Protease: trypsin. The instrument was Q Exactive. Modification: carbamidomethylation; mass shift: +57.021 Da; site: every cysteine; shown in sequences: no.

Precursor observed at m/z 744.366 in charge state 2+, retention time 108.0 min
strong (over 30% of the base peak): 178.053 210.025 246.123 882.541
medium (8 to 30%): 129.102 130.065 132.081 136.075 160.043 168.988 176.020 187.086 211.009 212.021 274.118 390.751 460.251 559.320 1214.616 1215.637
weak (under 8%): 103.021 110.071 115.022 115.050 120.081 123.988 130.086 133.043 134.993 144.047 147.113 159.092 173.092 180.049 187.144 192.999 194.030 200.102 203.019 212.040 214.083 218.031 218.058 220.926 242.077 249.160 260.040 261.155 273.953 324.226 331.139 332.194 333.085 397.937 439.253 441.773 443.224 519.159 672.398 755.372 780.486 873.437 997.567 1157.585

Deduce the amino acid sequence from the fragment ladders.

Neutral mass 1486.717 Da (precursor m/z 744.366, 2+).

y ladder from the C-terminus, baseline water + proton = 19.018:
y1 147.113: +128.095 = K
y2 261.155: +114.042 = N
y3 332.194: +71.039 = A
y4 460.251: +128.057 = Q
y5 559.320: +99.069 = V
y6 672.398: +113.078 = L/I
y8 882.541: +210.143 = a gap that may be L/I + P (this step gives no order)
y9 997.567: +115.026 = D
y11 1214.616: +217.049 = a gap that may be C(+57.02) + G (this step gives no order)
Step from the final y ion to the whole peptide (MH+): 273.11 = a gap that may be C(+57.02) + L/I, or S + W (this step gives no order)

The b ladder begins at 1.007 (a proton) and is read from the N-terminus:
b2 274.118: +273.111 = a gap that may be C(+57.02) + L/I, or S + W (this step gives no order)
b3 331.139: +57.021 = G

Given the precursor mass, the b ion at 331.139 and the y ion at 997.567 break bonds that are 160.03 apart: C(+57.02)

Combined: [gap 273.111]GCD[gap 210.143]LVQANK. These steps give only the mass of each gap. Each L may be isoleucine.

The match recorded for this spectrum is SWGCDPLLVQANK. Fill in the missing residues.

The gap of 273.111 is SW, calculated 273.111.
The gap of 210.143 is PL, calculated 210.137.
Its calculated mass is 1486.724 Da, and the precursor gives 1486.717.

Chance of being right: 99%
What each peak is:
  246.123 a2
  882.541 y8
  274.118 b2
  1214.616 y11
  460.251 y4
  129.102 y1-H2O
  559.320 y5
  332.194 y3
  997.567 y9
  147.113 y1
  672.398 y6
  443.224 y4-NH3
  159.092 immonium W
  331.139 b3
  324.226 int. PLL
  333.085 int. GCD
  261.155 y2
  130.086 y1-NH3
  133.043 immonium C(cam)
  441.773 y8++
  439.253 int. DPLL